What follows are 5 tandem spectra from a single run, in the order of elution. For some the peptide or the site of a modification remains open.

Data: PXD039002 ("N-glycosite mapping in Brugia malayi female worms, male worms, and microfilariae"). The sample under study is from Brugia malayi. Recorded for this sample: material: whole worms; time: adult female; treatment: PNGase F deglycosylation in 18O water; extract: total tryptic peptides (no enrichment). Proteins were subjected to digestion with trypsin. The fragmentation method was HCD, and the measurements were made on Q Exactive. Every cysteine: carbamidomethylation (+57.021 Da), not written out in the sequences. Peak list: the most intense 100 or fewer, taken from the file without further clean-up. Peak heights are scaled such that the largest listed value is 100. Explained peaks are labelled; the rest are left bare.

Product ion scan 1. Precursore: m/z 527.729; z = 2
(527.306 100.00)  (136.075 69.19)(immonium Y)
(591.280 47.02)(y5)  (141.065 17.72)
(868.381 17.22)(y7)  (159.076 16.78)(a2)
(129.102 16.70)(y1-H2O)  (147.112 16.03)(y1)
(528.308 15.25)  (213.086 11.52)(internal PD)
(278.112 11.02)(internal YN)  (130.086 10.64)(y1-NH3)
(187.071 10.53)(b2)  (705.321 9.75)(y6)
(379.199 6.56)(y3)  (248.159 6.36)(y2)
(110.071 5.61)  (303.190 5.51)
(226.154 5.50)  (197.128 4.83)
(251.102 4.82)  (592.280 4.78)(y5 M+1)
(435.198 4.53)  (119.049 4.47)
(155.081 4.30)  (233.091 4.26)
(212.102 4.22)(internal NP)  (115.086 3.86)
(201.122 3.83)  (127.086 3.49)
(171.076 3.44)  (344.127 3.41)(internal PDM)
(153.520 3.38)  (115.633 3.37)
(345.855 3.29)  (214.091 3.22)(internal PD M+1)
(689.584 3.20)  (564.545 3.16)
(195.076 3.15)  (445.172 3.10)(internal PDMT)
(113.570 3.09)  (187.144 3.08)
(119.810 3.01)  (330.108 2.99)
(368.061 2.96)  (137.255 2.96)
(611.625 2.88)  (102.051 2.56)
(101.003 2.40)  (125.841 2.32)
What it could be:
1. ADYNPDMTK | 0.99
PTMs: none
Neutral mass: 1053.443 Da

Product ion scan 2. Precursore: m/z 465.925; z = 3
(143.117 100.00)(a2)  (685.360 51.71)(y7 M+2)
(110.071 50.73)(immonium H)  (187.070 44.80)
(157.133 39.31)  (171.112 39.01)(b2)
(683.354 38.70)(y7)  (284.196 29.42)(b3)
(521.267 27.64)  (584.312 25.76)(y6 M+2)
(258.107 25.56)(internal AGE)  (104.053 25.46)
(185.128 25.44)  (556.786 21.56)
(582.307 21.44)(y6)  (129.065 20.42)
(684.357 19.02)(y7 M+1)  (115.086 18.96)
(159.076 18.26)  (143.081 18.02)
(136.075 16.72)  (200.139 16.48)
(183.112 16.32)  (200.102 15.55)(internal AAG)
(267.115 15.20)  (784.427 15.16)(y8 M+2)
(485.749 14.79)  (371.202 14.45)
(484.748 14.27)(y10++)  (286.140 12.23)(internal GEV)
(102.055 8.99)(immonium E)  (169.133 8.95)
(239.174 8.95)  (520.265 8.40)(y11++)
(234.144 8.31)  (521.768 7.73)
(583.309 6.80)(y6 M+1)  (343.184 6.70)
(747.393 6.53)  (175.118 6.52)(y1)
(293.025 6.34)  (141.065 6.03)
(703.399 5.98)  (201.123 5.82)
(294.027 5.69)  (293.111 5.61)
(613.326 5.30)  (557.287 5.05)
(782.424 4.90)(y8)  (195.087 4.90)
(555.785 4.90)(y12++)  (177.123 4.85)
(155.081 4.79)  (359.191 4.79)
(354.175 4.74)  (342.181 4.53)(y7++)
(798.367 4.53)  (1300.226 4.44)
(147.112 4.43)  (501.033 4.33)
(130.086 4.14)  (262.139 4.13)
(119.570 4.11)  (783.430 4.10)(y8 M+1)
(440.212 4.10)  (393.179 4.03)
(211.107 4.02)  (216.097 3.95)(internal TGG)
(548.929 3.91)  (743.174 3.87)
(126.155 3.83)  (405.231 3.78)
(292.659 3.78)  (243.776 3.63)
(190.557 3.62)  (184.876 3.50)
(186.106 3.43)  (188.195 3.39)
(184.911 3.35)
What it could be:
1. GLLAAGEVTGGVHGR as its M+2 isotope | 0.99
PTMs: none
Neutral mass: 1394.753 Da (M+2 peak)

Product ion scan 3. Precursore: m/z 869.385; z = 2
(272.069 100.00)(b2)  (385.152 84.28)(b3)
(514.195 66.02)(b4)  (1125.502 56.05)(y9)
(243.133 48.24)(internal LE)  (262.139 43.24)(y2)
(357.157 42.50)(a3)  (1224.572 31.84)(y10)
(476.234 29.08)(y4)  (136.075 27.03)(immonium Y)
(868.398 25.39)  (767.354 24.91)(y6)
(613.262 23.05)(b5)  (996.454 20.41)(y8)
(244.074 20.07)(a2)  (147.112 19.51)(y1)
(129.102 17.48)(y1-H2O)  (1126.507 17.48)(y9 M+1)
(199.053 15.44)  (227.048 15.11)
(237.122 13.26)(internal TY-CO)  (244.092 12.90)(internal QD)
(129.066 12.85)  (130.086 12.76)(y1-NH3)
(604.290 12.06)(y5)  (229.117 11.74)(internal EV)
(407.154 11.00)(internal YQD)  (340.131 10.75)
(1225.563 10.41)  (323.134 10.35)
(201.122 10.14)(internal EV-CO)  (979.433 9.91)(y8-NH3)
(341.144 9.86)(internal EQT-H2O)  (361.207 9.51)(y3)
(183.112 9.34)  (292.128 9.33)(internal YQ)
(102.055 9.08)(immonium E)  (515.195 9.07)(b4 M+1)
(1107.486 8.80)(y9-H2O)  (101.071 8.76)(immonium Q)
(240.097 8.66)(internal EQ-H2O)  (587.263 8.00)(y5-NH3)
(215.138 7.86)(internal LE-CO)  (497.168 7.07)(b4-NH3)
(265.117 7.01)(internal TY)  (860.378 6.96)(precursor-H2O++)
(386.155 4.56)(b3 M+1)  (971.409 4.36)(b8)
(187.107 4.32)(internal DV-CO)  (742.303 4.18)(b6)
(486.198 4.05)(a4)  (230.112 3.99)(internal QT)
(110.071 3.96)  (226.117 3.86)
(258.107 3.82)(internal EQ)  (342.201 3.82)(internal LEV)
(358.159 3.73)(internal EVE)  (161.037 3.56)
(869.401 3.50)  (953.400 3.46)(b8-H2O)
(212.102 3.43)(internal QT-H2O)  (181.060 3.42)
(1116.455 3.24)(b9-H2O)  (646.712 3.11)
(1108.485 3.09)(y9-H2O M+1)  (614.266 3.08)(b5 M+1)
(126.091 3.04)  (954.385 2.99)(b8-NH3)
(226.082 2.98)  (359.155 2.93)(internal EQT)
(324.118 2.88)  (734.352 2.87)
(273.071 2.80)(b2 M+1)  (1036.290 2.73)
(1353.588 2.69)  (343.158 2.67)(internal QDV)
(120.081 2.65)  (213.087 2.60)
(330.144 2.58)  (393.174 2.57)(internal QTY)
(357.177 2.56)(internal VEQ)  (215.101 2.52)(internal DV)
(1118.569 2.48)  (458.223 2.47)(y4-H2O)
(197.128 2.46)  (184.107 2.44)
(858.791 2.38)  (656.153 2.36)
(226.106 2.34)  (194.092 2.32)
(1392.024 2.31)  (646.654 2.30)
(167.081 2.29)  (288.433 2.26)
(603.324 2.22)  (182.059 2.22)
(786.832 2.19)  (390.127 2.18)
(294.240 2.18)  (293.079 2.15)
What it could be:
1. CQ[Ammonia-loss]LEVEQTYQDVDK | 0.75
Neutral mass: 1736.755 Da

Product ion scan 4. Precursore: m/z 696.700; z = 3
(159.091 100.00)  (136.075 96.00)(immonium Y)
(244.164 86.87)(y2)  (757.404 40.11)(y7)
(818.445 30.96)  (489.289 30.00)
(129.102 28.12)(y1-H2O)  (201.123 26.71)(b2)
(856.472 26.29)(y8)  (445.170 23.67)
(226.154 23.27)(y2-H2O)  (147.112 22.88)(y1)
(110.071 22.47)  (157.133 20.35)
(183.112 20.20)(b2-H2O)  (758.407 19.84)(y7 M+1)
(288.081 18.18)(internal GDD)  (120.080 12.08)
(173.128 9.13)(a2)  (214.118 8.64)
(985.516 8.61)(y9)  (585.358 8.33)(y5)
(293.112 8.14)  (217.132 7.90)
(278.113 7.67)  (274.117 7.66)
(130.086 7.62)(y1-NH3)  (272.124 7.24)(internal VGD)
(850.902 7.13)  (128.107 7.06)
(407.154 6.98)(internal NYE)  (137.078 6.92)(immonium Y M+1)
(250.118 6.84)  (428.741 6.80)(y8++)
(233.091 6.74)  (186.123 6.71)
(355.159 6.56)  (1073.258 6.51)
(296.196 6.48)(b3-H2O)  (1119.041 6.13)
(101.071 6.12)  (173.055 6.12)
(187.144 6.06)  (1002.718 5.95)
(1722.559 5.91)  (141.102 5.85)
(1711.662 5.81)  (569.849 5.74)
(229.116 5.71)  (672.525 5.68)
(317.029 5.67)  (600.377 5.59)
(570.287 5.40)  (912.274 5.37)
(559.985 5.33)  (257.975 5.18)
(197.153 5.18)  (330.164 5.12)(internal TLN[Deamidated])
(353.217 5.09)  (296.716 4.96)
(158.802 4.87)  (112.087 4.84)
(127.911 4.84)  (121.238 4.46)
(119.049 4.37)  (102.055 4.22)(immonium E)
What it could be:
1. VTLN[Deamidated]GIGAVNYEVGDDLIPK | 0.70
2. VTLNGIGAVN[Deamidated]YEVGDDLIPK | 0.15
Neutral mass: 2087.078 Da

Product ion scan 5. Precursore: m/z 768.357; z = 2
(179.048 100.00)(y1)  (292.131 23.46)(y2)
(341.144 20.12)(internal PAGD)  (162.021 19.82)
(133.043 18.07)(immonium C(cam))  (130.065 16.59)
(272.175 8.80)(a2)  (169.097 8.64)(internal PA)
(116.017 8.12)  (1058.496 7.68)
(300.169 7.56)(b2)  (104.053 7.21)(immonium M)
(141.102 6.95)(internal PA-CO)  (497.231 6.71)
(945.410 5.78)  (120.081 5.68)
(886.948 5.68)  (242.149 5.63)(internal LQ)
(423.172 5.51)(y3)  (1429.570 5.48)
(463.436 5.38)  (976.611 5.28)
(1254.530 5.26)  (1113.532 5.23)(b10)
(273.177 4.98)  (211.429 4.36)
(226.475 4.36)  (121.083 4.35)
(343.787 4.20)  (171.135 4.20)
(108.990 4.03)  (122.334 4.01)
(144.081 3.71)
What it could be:
1. WLPAGDTMLQMIC | 0.85
PTMs: only the fixed ones
Neutral mass: 1534.699 Da